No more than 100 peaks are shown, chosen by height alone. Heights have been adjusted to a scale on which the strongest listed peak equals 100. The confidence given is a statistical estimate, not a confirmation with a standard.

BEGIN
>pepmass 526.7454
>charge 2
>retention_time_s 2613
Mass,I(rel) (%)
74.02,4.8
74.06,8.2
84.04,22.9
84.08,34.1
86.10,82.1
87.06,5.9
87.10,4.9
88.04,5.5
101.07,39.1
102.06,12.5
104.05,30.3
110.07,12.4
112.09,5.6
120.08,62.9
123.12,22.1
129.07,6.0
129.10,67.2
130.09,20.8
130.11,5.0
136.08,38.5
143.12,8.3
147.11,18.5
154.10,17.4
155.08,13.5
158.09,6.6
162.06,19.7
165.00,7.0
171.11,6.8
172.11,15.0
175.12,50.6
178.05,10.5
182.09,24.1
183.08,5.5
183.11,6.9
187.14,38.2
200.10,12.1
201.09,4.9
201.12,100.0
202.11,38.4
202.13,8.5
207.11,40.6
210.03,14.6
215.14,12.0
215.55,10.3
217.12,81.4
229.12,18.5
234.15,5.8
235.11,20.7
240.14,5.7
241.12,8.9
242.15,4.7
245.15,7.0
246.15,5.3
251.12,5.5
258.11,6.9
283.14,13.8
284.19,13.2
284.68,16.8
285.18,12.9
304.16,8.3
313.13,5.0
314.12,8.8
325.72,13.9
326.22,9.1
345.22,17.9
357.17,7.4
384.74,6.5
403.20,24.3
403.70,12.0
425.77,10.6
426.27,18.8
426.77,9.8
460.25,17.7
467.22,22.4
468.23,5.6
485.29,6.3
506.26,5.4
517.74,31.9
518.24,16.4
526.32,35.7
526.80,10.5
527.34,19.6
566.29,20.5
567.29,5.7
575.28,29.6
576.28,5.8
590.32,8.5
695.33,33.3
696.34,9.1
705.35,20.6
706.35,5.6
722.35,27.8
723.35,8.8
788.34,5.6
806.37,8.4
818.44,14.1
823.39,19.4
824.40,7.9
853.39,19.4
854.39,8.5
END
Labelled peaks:
y1: 175.12
y3: 345.22
y4: 460.25
y5: 575.28
y6: 722.35
y7: 853.39
b2: 200.10
y1-NH3: 158.09
b2-H2O: 182.09
b2-NH3: 183.08
b3-H2O: 313.13
b3-NH3: 314.12
a1: 101.07
a2: 172.11
prec-H2O²⁺: 517.74
imm. Q-NH3: 84.04
imm. D: 88.04
imm. M: 104.05
imm. R-NH3: 112.09
imm. F: 120.08
prec-H2O²⁺ M+1: 518.24
y5 M+1: 576.28
y6 M+1: 723.35
y7 M+1: 854.39
Peptide: QAMFDDAVR (confidence 0.99)
PTMs: none; Elemental formula: C44H69N13O15S; Intensity explained: 27%; Taxon: Ectocarpus siliculosus; Measured neutral mass: 1051.476 Da; Order not shown by the fragments: Q1-A2, A7-V8

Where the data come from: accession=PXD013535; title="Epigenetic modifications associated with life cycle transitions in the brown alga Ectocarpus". Taxonomy: Ectocarpus siliculosus. Conditions of this sample: strain: Ec32; material: histones from isolated nuclei; extract: acid-extracted histones, SDS-PAGE gel band, protease digest. The peptides result from digestion with trypsin. MS instrument: Q Exactive HF-X | fragmentation: HCD.